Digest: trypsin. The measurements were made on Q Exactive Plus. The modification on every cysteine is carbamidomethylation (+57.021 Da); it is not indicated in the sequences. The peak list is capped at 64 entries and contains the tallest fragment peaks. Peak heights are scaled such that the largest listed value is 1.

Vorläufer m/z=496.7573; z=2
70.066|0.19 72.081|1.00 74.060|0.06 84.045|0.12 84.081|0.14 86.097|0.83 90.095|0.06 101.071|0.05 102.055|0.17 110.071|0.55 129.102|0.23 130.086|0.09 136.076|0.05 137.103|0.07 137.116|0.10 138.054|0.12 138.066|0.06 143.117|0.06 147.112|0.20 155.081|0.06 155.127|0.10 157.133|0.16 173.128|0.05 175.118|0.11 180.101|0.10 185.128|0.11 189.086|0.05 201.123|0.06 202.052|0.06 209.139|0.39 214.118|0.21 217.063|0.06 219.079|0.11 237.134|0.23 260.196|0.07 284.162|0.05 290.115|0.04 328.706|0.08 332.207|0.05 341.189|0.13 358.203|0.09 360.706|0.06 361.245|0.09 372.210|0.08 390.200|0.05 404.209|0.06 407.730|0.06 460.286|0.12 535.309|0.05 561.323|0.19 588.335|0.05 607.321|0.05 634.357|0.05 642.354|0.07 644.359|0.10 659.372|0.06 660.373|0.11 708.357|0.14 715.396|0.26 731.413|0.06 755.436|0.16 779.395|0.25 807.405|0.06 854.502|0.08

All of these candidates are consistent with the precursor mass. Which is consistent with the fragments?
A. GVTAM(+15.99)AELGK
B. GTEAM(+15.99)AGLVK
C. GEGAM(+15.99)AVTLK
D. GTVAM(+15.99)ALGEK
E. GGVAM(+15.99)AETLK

E (GGVAM(+15.99)AETLK). Matching the b and y ions to the spectrum gives 1 for A, 2 for B, 3 for C, 1 for D and 8 for E.

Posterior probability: 99%
Marked peaks: [(147.11, "y1"), (260.20, "y2"), (361.25, "y3"), (561.32, "y5"), (708.36, "y6"), (779.40, "y7"), (390.20, "y7++"), (214.12, "b3"), (129.10, "y1-H2O"), (130.09, "y1-NH3"), (644.36, "y6-CH4SO"), (715.40, "y7-CH4SO"), (358.20, "y7-CH4SO++"), (290.12, "AM(+15.99)A internal"), (72.08, "imm(V)"), (74.06, "imm(T)"), (84.05, "imm(E-H2O)"), (84.08, "imm(K-NH3)"), (86.10, "imm(L/I)"), (102.06, "imm(E)")]